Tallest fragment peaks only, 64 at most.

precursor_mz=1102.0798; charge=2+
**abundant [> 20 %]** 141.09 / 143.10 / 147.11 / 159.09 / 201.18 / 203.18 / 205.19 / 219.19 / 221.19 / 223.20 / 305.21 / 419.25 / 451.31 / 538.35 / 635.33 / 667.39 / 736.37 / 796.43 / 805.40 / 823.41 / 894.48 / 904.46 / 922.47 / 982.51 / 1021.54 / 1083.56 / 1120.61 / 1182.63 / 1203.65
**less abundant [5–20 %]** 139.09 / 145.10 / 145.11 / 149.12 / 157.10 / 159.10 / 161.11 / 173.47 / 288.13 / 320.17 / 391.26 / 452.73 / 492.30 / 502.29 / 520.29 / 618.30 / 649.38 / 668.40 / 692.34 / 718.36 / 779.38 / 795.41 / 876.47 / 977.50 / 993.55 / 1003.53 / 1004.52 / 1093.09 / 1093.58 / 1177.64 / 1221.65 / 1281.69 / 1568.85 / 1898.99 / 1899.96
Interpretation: (itraq8)-NTDTSVVVTWEESK(itraq8) (prob. 99%)
PTMs: an iTRAQ 8-plex tag on the N-terminus and an iTRAQ 8-plex tag on K14; Calculated mass: 2202.1630 Da; Mass error: -8.1 ppm; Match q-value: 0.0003; Order not fixed by the main ion series: none
Ions assigned:
  159.09 W immonium
  288.13 internal TW
  391.26 a1+
  419.25 b1+
  451.31 y1+
  492.30 a2+
  502.29 b2-H2O+
  520.29 b2+
  538.35 y2+
  618.30 b3-NH3+
  635.33 b3+
  649.38 y3-H2O+
  667.39 y3+
  718.36 b4-H2O+
  736.37 b4+
  795.41 a5+
  796.43 y4+
  805.40 b5-H2O+
  823.41 b5+
  894.48 a6+
  904.46 b6-H2O+
  922.47 b6+
  982.51 y5+
  993.55 a7+
  1003.53 b7-H2O+
  1004.52 b7-NH3+
  1021.54 b7+
  1083.56 y6+
  1093.09 p-H2O++
  1093.58 p-NH3++
  1120.61 b8+
  1182.63 y7+
  1203.65 b9-H2O+
  1221.65 b9+
  1281.69 y8+
  1568.85 y11+

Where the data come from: Taxonomy: Sus scrofa domesticus. Enzyme used for proteolysis: trypsin. The fragmentation method was HCD, and the measurements were made on Orbitrap Fusion.